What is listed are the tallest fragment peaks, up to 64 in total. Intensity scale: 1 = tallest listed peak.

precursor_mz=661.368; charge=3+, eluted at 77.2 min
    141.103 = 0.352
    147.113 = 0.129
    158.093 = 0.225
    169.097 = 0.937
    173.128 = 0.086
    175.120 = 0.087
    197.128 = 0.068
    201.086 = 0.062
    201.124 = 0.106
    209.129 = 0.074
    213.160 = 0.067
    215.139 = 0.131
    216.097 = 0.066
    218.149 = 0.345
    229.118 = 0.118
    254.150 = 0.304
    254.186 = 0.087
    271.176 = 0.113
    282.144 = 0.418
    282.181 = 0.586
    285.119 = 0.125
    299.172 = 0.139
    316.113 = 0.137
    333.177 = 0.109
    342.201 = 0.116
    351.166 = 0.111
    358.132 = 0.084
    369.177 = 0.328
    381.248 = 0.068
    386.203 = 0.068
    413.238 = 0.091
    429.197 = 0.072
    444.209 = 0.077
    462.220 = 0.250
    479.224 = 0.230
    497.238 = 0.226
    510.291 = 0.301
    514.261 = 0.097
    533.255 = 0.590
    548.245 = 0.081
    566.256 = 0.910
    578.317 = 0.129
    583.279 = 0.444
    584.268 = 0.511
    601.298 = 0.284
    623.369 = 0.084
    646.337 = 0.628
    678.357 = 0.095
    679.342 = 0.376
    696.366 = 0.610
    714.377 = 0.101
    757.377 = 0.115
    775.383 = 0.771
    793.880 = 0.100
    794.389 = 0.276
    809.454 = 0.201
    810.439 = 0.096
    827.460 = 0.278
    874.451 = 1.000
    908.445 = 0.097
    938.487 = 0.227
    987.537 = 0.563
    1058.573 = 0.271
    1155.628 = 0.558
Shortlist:
#1 (+57.02)-QLSQSLLPAIVELAEDAK - 0.60
Neutral mass: 1981.082 Da
Identified fragments:
141.103	internal-PA-CO
147.113	y1
158.093	a1
169.097	internal-PA
201.086	internal-AE
201.124	y2-NH3
213.160	internal-IV
216.097	internal-SQ
218.149	y2
229.118	internal-VE
271.176	a2
282.144	b2-NH3
282.181	internal-LPA
299.172	b2
316.113	internal-AED
333.177	y3
342.201	internal-IVE
369.177	b3-NH3
381.248	internal-PAIV
386.203	b3
413.238	internal-AIVE
429.197	internal-LAED
444.209	y4-H2O
462.220	y4
497.238	b4-NH3
510.291	internal-PAIVE
514.261	b4
533.255	y5
578.317	y11^2+
583.279	b5-H2O
584.268	b5-NH3
601.298	b5
646.337	y6
696.366	b6-H2O
714.377	b6
757.377	y7-H2O
775.383	y7
809.454	b7-H2O
810.439	b7-NH3
827.460	b7
874.451	y8
987.537	y9
1058.573	y10
1155.628	y11

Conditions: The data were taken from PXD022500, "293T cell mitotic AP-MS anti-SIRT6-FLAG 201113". Biological source: Homo sapiens. Sample details: strain: HEK293T; material: cells; treatment: paclitaxel (mitotic arrest); time: mitosis; medium: DMEM with 10% fetal bovine serum; extract: anti-FLAG immunoprecipitation, in-gel digest. Enzyme: trypsin. The peptide ions were fragmented by HCD; the mass spectrometer was Q Exactive HF.